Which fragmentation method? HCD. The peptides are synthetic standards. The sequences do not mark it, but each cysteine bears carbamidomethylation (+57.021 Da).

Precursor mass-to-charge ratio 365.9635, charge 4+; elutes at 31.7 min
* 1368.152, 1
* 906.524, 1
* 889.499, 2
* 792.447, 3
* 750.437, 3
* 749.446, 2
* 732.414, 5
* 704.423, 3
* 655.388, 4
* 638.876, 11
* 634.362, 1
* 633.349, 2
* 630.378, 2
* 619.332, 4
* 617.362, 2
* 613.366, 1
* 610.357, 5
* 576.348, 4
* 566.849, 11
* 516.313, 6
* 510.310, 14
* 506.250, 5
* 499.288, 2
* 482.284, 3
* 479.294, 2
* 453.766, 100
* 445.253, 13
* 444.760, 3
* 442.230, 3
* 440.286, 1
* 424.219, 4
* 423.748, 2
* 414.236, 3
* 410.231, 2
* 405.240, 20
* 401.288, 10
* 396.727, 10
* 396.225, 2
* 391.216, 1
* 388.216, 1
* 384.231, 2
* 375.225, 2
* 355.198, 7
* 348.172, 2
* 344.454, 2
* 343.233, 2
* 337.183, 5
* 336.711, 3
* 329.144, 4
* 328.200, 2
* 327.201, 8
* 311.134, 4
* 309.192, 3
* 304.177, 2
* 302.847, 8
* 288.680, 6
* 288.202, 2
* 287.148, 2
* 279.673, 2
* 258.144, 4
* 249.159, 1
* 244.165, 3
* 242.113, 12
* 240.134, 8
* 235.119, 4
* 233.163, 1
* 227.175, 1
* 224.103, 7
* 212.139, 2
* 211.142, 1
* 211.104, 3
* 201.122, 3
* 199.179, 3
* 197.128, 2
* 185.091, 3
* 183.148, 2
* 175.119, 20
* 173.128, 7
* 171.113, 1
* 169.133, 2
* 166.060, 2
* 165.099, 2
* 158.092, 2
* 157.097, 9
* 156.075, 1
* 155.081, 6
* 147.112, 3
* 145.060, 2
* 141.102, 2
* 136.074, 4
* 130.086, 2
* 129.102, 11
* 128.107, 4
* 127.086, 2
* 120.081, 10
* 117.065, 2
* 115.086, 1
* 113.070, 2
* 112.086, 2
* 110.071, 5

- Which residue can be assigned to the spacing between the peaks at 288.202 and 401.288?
  The gap comes to 113.086. The residue that fits is leucine or isoleucine (L/I), residue mass 113.084.

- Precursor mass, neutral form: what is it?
  1459.825 Da, where the mass equals 4 times (m/z − 1.00728).

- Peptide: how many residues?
  13 residues long.

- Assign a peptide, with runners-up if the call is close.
  * SPGSLLPHRDLLR, 99%

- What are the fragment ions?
  imm H	110.071
imm R-NH3	112.086
internal GS-CO	117.065
internal PG-CO	127.086
internal GS	145.060
internal PG	155.081
a2	157.097
y1-NH3	158.092
internal SL-CO	173.128
y1	175.119
internal LP-CO	183.148
b2	185.091
internal LL-CO	199.179
internal SL	201.122
internal LP	211.142
b3-H2O	224.103
internal LL	227.175
internal PH	235.119
internal GSL-H2O	240.134
b3	242.113
internal GSL	258.144
y2	288.202
y7+++	302.847
b4-H2O	311.134
y5-NH3++	328.200
b4	329.144
y5++	336.711
internal PGSL	355.198
internal PHR	391.216
y6-NH3++	396.727
y3	401.288
y6++	405.240
a5	414.236
b5-H2O	424.219
b5	442.230
y7-H2O++	444.760
y7-NH3++	445.253
y7++	453.766
y4-NH3	499.288
internal PHRD	506.250
y8++	510.310
y4	516.313
y9++	566.849
internal PHRDL	619.332
y11++	638.876
y5-NH3	655.388
internal PHRDLL	732.414
y6-NH3	792.447
y7-NH3	889.499
y7	906.524

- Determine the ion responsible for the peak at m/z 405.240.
  m/z 405.240 is due to y6++, that is, the last 6 residues (HRDLLR), charge 2+.